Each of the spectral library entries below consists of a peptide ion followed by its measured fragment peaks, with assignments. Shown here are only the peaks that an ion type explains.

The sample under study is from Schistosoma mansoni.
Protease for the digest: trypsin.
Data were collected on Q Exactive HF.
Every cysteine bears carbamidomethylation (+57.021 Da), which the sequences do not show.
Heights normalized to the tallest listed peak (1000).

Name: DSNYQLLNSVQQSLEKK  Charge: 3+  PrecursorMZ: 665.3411
147.112 / 316 <y1>; 175.071 / 501 <a2>; 203.065 / 151 <b2>; 275.208 / 137 <y2>; 299.099 / 166 <b3-H2O>; 317.110 / 197 <b3>; 480.173 / 212 <b4>; 604.366 / 347 <y5>; 843.462 / 233 <y7-NH3>; 860.480 / 231 <y7>;
1035.456 / 324 <b9>; 1046.588 / 736 <y9>; 1160.624 / 1000 <y10>; 1273.707 / 647 <y11>
Chance of being right: 99%

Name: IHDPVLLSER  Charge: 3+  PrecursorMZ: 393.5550
86.097 / 1000 <L/I immonium>; 102.055 / 81 <E immonium>; 110.071 / 59 <H immonium>; 158.092 / 40 <y1-NH3>; 175.119 / 246 <y1>; 189.087 / 28 <int(SE-CO)>; 197.128 / 28 <int(PV)>; 217.082 / 23 <int(SE)>; 251.150 / 191 <b2>; 253.093 / 123 <int(HD)>;
287.134 / 20 <y2-NH3>; 304.161 / 29 <y2>; 312.154 / 43 <int(DPV)>; 348.166 / 69 <b3-H2O>; 366.176 / 312 <b3>; 374.167 / 48 <y3-NH3>; 391.192 / 542 <y3>; 449.214 / 17 <int(HDPV)>; 463.229 / 127 <b4>; 486.266 / 40 <y4-H2O>;
504.277 / 676 <y4>; 534.303 / 125 <a5>; 562.297 / 266 <b5>; 617.360 / 379 <y5>; 675.379 / 101 <b6>; 698.412 / 41 <y6-H2O>
Chance of being right: 99%

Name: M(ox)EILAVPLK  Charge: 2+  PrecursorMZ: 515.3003
72.081 / 280 <V immonium>; 84.045 / 66 <E-H2O immonium>; 84.081 / 148 <K-NH3 immonium>; 86.097 / 1000 <L/I immonium>; 129.102 / 231 <y1-H2O>; 130.086 / 79 <y1-NH3>; 147.112 / 167 <y1>; 249.089 / 25 <a2>; 277.085 / 28 <b2>; 326.169 / 35 <b3-CH4SO>;
357.249 / 244 <y3>; 390.168 / 52 <b3>; 456.316 / 28 <y4>; 527.355 / 42 <y5>; 640.433 / 94 <y6>
Chance of being right: 90%

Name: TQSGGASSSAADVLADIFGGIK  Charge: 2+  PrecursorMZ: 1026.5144
228.134 / 208 <int(GGI)>; 230.113 / 463 <b2>; 374.237 / 210 <y4>; 484.218 / 133 <b6-H2O>; 521.308 / 493 <y5>; 634.390 / 197 <y6>; 749.415 / 219 <y7>; 820.456 / 270 <y8>; 933.539 / 403 <y9>; 1032.603 / 302 <y10>;
1147.644 / 220 <y11>; 1218.673 / 1000 <y12>; 1289.702 / 635 <y13>; 1376.746 / 271 <y14>; 1463.764 / 219 <y15>; 1464.779 / 243 <y15 M+1>; 1550.799 / 839 <y16>
Chance of being right: 99%